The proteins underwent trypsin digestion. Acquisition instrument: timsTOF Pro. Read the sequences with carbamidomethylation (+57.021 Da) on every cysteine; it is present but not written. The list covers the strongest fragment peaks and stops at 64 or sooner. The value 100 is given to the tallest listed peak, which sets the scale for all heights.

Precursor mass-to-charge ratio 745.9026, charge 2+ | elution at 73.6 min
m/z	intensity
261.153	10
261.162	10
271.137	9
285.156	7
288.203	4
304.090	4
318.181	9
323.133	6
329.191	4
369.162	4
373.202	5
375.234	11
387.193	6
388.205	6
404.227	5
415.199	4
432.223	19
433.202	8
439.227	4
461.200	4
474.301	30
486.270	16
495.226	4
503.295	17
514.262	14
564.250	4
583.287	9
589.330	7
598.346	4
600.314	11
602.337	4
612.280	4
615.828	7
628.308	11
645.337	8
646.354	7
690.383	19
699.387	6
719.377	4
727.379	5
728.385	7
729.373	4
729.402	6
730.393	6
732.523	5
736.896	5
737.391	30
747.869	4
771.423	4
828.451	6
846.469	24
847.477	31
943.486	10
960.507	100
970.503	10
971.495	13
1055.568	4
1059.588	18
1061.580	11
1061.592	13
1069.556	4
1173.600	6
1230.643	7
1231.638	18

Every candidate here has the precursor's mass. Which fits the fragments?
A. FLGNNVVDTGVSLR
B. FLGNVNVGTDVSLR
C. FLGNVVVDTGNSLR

Option B.

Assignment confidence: near certain, 99%
Fragment matches: b2 = 261.162; internal-GNV = 271.137; internal-LGN = 285.156; y2 = 288.203; b3 = 318.181; y3 = 375.234; a4 = 404.227; b4-NH3 = 415.199; b4 = 432.223; y4 = 474.301; b5-NH3 = 514.262; y5 = 589.330; y12²⁺ = 615.828; b6-NH3 = 628.308; b6 = 645.337; y6 = 690.383; b7-NH3 = 727.379; precursor-H2O²⁺ = 736.896; precursor-NH3²⁺ = 737.391; y8-H2O = 828.451; y8 = 846.469; y9-NH3 = 943.486; y9 = 960.507; y10 = 1059.588; y12 = 1230.643